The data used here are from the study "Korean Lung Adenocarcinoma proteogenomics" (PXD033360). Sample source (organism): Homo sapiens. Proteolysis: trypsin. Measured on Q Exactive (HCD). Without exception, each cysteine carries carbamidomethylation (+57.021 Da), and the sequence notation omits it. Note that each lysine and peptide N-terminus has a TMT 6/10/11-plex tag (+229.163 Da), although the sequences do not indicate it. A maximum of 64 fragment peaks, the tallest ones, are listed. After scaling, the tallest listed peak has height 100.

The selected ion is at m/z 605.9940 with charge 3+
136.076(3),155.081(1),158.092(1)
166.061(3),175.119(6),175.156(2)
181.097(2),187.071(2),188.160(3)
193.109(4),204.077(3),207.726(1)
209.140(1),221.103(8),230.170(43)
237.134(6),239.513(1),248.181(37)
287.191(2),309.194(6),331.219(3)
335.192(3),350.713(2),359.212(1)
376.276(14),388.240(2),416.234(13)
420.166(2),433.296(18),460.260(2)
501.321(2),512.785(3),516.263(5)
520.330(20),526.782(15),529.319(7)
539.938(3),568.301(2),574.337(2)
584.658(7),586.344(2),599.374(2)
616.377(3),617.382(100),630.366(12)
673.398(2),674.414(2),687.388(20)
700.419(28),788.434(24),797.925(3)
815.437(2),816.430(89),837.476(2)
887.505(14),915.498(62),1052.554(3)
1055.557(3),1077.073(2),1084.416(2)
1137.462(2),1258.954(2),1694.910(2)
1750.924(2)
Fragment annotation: y1 +K 376.276 | y2 +G 433.296 | y3 +S 520.330 | y4 +P 617.382 | y4^2 309.194 | b1 +G 287.191 | b2 +E 416.234 | b3 +I 529.319 | b4 +T 630.366 | b5 +G 687.388 | b6 +E 816.430 | b7 +V 915.498 | b8 +H 1052.554 | b8^2 526.782 | y4-H2O 599.374 | y5-CH4SO 700.419 | y6-CH4SO 837.476 | a2 388.240 | a3 501.321 | a6 788.434 | a7 887.505 | parent-CH4SO^3 584.658 | internal GE 187.071 | internal VH-CO 209.140 | internal VH 237.134 | whole tag 230.170
First choice: GEITGEVHM[Oxidation]PSGK (confidence 0.99)
PTMs: oxidation on M9; Calculated mass: 1814.9602 Da; Explained intensity: 79%; Stretches of unproven order: none